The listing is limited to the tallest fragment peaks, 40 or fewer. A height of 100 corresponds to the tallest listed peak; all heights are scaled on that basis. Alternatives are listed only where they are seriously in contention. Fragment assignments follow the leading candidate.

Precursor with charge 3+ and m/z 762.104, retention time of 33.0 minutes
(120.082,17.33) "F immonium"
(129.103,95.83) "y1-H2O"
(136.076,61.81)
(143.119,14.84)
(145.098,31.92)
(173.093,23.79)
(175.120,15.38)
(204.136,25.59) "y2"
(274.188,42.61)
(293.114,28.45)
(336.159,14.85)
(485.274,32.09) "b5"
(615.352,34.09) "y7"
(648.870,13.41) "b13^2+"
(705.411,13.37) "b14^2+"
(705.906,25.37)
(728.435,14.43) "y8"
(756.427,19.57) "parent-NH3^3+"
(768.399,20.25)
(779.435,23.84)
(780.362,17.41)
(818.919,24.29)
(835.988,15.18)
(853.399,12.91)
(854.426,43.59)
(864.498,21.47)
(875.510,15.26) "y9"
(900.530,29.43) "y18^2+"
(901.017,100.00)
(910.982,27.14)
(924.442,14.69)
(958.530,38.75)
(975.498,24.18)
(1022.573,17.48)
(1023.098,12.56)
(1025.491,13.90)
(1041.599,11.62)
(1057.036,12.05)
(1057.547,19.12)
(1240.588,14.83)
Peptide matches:
1. AGLKDPGRPIGSFIFLGPTGVGK	uncertain

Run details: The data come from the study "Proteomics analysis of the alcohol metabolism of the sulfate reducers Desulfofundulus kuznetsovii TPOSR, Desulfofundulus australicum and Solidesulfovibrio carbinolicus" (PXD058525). Sample details: material: cells; genotype: wild type; treatment: electron donor: methanol; dose: 20 mM; medium: sulfate basal medium with cobalt and vitamin B12; time: mid-exponential phase. Cleaved with trypsin. The measurements used Orbitrap Exploris 480 as the mass spectrometer and HCD for fragmentation.